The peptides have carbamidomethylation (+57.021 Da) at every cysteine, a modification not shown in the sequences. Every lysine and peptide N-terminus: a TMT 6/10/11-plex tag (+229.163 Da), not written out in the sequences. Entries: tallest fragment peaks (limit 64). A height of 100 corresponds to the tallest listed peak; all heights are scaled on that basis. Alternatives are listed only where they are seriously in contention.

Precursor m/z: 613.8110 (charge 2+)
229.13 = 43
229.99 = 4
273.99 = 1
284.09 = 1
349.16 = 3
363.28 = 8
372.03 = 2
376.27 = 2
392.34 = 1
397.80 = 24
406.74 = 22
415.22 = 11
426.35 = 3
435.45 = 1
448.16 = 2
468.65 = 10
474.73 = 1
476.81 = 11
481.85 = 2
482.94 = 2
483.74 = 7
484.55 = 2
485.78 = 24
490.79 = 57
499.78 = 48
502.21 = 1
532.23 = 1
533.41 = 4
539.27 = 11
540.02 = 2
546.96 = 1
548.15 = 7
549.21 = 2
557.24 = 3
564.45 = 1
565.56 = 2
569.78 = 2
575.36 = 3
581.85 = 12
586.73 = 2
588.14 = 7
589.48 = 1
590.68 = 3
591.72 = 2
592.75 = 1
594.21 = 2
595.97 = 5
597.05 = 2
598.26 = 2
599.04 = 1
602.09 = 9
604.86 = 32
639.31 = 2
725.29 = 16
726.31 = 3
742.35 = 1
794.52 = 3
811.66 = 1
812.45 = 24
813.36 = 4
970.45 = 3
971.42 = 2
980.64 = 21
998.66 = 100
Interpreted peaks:
998.66  b6
499.78  b6^2+
229.13  y2
604.86  precursor-H2O^2+
397.80  b5-H2O^2+
812.45  b5
406.74  b5^2+
980.64  b6-H2O
725.29  b4
415.22  y3
539.27  b7-H2O^2+
588.14  b3
813.36  b5 M+1
794.52  b5-H2O
970.45  a6
726.31  b4 M+1
Peptide: DGWHSWPI
Estimated confidence: 95%
Molecular formula: C56[13C]4H80N13[15N]O14; Calculated mass: 1225.6083 Da; Bond coverage: 4 of 7; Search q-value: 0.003; Specificity: one end was not made by the enzyme; Stretches of unproven order: D1-W3, P7-I8

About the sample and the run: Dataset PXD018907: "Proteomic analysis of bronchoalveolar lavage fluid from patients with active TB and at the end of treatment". The sample under study is from Homo sapiens. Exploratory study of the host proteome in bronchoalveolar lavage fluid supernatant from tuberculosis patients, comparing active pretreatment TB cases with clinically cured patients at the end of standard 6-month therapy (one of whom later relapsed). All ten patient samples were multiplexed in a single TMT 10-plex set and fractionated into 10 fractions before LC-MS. Experimental condition: material: bronchoalveolar lavage fluid supernatant; mixed groups: active TB pretreatment and end of treatment in one TMT set; extract: albumin and IgG depleted, C18 StageTip fractionated peptides; fraction: fraction 4. Peptides were produced with trypsin as the protease. Recorded with CID fragmentation (instrument: Orbitrap Fusion Lumos). Fragments were measured at unit resolution, so match them within 0.5 m/z.